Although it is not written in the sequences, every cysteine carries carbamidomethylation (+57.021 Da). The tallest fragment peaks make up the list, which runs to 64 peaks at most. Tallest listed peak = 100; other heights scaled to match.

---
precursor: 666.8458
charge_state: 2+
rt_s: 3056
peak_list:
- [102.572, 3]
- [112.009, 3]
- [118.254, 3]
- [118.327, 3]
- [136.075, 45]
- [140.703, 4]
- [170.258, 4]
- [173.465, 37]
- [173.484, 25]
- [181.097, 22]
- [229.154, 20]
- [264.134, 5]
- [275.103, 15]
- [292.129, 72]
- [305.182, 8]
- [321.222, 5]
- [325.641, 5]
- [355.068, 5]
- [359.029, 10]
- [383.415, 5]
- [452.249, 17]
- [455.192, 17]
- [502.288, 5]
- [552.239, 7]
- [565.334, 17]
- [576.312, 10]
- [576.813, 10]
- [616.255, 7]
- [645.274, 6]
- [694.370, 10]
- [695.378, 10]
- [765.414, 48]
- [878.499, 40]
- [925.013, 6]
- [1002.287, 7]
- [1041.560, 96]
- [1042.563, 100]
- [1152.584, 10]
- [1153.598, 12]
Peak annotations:
305.18: y3
452.25: y4
565.33: y5
694.37: y6
765.41: y7
878.50: y8
1041.56: y9
292.13: b2
455.19: b3
1152.58: y10-NH3
576.31: y10-H2O++
275.10: b2-NH3
264.13: a2
136.08: imm. Y
576.81: y10-H2O++ iso1
1042.56: y9 iso1
First choice: YQYIAEIFGTK
Chance of being right: 99%
Chemical formula: C64H93N13O18; Calculated monoisotopic mass: 1331.6762 Da; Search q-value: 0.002; Specificity: one end was not made by the enzyme

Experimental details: Sample: Schizosaccharomyces japonicus. Sample details: material: vegetative cells; genotype: Pab2-TurboID fusion; treatment: bait: Pab2-TurboID proximity labeling; extract: streptavidin enrichment of biotinylated proteins. The sample was digested using trypsin. Measured on Orbitrap Fusion (HCD).